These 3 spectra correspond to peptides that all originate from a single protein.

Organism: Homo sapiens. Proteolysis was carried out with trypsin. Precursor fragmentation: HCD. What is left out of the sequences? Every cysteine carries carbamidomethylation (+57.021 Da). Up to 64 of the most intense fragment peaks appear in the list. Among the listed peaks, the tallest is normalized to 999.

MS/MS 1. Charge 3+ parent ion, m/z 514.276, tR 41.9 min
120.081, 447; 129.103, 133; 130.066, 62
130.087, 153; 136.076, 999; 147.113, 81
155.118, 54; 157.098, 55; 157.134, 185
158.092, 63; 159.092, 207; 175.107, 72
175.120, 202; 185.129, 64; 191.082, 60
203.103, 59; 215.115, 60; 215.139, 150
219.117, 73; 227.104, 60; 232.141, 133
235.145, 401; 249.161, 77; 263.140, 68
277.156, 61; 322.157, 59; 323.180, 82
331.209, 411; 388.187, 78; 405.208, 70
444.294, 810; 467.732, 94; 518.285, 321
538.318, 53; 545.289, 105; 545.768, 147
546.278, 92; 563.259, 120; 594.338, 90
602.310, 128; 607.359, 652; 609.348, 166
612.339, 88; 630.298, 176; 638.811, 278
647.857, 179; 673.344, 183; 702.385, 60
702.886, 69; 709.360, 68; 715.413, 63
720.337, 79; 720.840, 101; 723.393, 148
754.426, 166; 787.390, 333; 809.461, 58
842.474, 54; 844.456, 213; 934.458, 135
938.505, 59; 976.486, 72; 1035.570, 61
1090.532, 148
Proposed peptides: {"ARM(+15.99)VAGANFYIVGR": "confident"}
Ion assignments: 136.076: imm Y, 444.294: y4, 607.359: y5, 120.081: imm F, 331.209: y3, 787.390: b8, 175.120: y1, 673.344: b7, 754.426: y6, 609.348: b7-CH4SO, 723.393: b8-CH4SO, 934.458: b9, 232.141: y2, 129.103: VG-CO internal, 602.310: b6, 545.289: b5, 467.732: b9 2+, 249.161: YI-CO internal, 158.092: y1-NH3, 277.156: YI internal, 215.115: y2-NH3, 157.098: VG internal

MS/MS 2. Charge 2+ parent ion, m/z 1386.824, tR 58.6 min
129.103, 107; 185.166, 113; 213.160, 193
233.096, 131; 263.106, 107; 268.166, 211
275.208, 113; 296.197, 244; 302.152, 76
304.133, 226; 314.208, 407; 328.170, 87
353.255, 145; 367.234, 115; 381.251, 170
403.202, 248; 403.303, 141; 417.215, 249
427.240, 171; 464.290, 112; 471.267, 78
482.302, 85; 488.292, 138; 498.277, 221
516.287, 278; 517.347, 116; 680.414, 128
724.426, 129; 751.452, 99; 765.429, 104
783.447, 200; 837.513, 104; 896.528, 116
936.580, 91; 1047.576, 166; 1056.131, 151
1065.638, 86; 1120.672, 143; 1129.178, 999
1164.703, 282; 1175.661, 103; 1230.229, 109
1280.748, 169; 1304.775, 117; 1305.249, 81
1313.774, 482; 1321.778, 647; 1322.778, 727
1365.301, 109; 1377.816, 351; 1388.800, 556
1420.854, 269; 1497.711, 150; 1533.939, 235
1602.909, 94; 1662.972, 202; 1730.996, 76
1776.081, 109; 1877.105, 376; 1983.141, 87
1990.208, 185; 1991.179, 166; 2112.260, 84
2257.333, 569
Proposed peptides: {"VLTMAPGLITLEIVPFRVAAYNKKK": "confident"}
Ion assignments: 1129.178: y20 2+, 1322.778: y11 isotope, 1321.778: y11, 2257.333: y20, 1313.774: b24 2+, 314.208: b3, 1877.105: y16, 1377.816: prec-H2O 2+, 1164.703: y21 2+, 516.287: b5, 1420.854: y12, 296.197: b3-H2O, 1533.939: y13, 304.133: TMA internal, 498.277: b5-H2O, 268.166: PGL internal, 1662.972: y14, 783.447: b8, 213.160: b2, 1990.208: y17, 427.240: b4-H2O, 381.251: PGLI internal, 1280.748: y23 2+, 1120.672: y20-NH3 2+, 403.303: y3, 488.292: a5, 233.096: TM internal, 680.414: y5, 1304.775: b24-H2O 2+, 896.528: b9, 517.347: y4, 185.166: a2, 275.208: y2, 1230.229: y22 2+, 1776.081: y15, 129.103: y1-H2O, 765.429: b8-H2O, 751.452: y6, 482.302: PGLIT internal, 1305.249: b24-NH3 2+

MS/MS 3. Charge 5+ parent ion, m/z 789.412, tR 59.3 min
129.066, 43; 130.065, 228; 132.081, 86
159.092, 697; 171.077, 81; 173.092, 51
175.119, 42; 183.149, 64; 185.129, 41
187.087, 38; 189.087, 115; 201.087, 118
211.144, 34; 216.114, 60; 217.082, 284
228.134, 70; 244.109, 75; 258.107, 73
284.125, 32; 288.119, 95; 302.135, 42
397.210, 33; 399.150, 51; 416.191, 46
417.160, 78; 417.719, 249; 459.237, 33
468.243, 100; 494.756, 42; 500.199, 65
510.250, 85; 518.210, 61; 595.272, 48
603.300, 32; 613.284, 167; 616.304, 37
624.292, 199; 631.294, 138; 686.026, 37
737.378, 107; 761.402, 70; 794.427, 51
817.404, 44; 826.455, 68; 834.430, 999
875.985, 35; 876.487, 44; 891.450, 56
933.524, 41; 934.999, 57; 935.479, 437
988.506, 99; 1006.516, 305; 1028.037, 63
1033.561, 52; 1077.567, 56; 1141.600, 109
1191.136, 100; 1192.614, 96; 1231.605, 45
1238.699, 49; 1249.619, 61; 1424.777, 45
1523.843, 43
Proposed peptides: {"TDAETLPALKINKVDMQWVQVLAEGWATPLNGFMR": "confident"}
Ion assignments: 834.430: y7, 159.092: imm W, 935.479: y8, 1006.516: y9, 217.082: b2, 417.719: y7 2+, 624.292: y5, 613.284: b6-H2O, 631.294: b6, 201.087: AE internal, 189.087: a2, 1141.600: b20 2+, 737.378: y6, 1191.136: b21 2+, 468.243: y8 2+, 988.506: y9-H2O, 288.119: b3, 510.250: y4, 417.160: b4, 244.109: GW internal, 258.107: AEG internal, 761.402: b20 3+, 228.134: IN internal, 500.199: b5-H2O, 183.149: LP-CO internal, 1028.037: b18 2+, 1249.619: y11, 518.210: b5, 216.114: GW-CO internal, 934.999: b17 2+, 1077.567: b19 2+, 173.092: AT internal, 794.427: b21 3+, 399.150: b4-H2O, 416.191: GWAT internal, 1231.605: y11-H2O, 817.404: y7-NH3, 302.135: AET internal, 494.756: y9-H2O 2+, 175.119: y1, 185.129: AL internal, 616.304: y11-H2O 2+, 211.144: LP internal, 459.237: y8-H2O 2+, 603.300: a6, 284.125: AET-H2O internal

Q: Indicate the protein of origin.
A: Bifunctional 3'-phosphoadenosine 5'-phosphosulfate synthase 1 (PAPSS1, O43252).

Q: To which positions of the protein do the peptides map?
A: TDAETLPALKINKVDMQWVQVLAEGWATPLNGFMR (249-283), ARMVAGANFYIVGR (509-522), VLTMAPGLITLEIVPFRVAAYNKKK (545-569).

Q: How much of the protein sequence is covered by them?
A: 74 of its 624 residues (12%).